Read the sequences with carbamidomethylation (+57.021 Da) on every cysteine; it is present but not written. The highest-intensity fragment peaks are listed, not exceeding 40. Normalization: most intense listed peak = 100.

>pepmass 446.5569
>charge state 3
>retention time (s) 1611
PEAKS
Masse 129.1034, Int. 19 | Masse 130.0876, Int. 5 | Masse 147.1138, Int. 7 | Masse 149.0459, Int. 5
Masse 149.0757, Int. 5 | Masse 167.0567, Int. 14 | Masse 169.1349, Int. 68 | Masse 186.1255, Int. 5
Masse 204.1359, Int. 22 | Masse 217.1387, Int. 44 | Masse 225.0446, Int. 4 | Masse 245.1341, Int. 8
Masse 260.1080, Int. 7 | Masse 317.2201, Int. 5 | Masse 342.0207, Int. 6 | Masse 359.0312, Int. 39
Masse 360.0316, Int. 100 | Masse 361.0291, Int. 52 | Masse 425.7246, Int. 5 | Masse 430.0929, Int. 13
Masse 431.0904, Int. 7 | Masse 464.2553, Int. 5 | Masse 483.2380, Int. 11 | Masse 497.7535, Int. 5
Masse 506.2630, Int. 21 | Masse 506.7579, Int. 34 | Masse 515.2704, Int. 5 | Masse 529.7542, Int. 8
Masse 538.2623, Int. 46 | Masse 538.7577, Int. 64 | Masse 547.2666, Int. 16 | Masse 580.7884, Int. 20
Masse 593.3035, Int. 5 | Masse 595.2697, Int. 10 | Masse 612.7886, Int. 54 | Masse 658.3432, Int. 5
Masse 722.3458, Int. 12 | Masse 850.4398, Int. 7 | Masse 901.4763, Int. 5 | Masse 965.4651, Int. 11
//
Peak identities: 129.10 = y1-H2O | 130.09 = y1-NH3 | 147.11 = y1 | 186.13 = y2-H2O | 204.14 = y2 | 217.14 = a2 | 245.13 = b2 | 260.11 = MQ internal | 317.22 = y3 | 425.72 = y7 2+ | 464.26 = y4 | 483.24 = y8 2+ | 515.27 = y9-CH4SO 2+ | 538.26 = y9-H2O 2+ | 538.76 = y9-NH3 2+ | 547.27 = y9 2+ | 580.79 = y10-CH4SO 2+ | 593.30 = y5 | 612.79 = y10 2+ | 658.34 = y6-CH4SO | 722.35 = y6 | 850.44 = y7 | 965.47 = y8
Assignment: LMQDKEEM(ox)IGK - 99%
Theoretical neutral mass: 1336.6367 Da
Intensity explained: 50%
Bond coverage: 10 of 10
From protein: PRKC apoptosis WT1 regulator protein (PAWR, Q96IZ0)
Location: 292-302
Residues the ladder does not order: none

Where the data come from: This sample is of Homo sapiens origin. Protease: trypsin. MS/MS fragmentation: HCD.